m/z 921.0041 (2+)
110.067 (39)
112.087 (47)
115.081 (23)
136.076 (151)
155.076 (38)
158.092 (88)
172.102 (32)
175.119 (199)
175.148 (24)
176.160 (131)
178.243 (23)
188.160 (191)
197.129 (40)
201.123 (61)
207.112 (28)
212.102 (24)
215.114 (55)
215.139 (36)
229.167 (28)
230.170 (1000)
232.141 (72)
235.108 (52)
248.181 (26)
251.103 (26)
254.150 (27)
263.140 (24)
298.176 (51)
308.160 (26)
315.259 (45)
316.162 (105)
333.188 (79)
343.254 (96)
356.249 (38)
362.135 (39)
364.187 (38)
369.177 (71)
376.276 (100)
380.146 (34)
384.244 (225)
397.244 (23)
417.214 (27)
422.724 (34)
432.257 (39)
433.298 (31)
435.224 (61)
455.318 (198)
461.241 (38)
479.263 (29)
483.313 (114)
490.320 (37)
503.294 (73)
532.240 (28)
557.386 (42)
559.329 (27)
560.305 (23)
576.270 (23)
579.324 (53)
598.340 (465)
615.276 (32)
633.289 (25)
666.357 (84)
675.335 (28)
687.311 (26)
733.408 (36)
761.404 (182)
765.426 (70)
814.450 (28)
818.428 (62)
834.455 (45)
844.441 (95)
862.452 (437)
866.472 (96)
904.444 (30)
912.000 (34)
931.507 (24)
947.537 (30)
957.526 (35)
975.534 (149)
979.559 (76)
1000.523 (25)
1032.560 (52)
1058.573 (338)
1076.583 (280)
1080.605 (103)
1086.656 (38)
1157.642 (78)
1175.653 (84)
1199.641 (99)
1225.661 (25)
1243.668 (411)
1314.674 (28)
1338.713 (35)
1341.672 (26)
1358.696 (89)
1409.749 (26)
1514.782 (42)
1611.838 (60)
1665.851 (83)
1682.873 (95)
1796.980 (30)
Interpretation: [TMT6plex]-PGVDYTITVYAVTGR, 99%
Mods: a TMT 6/10/11-plex tag on the N-terminus
Backbone bonds with an ion: 14 of 14
Protein's organism: Homo sapiens
Neutral mass: 1839.994 Da
Stretches of unproven order: none
Fragment annotation: 175.12 = y1; 232.14 = y2; 333.19 = y3; 432.26 = y4; 503.29 = y5; 666.36 = y6; 765.43 = y7; 866.47 = y8; 979.56 = y9; 1080.61 = y10; 1243.67 = y11; 1358.70 = y12; 1514.78 = y14; 384.24 = b2; 483.31 = b3; 598.34 = b4; 761.40 = b5; 862.45 = b6; 975.53 = b7; 1076.58 = b8; 1175.65 = b9; 1338.71 = b10; 1409.75 = b11; 158.09 = y1-NH3; 215.11 = y2-NH3; 316.16 = y3-NH3; 1225.66 = y11-H2O; 1341.67 = y12-NH3; 844.44 = b6-H2O; 957.53 = b7-H2O; 1058.57 = b8-H2O; 1157.64 = b9-H2O; 356.25 = a2; 455.32 = a3; 733.41 = a5; 834.46 = a6; 947.54 = a7; 912.00 = precursor-H2O++; 197.13 = int. TI-H2O; 201.12 = int. TV; 207.11 = int. YA-CO; 215.14 = int. TI; 235.11 = int. YA; 263.14 = int. VY; 362.14 = int. DYT-H2O; 364.19 = int. TVY; 380.15 = int. DYT; 435.22 = int. TVYA; 112.09 = imm R-NH3; 136.08 = imm Y; 230.17 = tag ion

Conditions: Material from Homo sapiens was analysed. Conditions of this sample: material: secretome (cell culture supernatant). Proteolytic enzyme: trypsin. MS instrument: Q Exactive.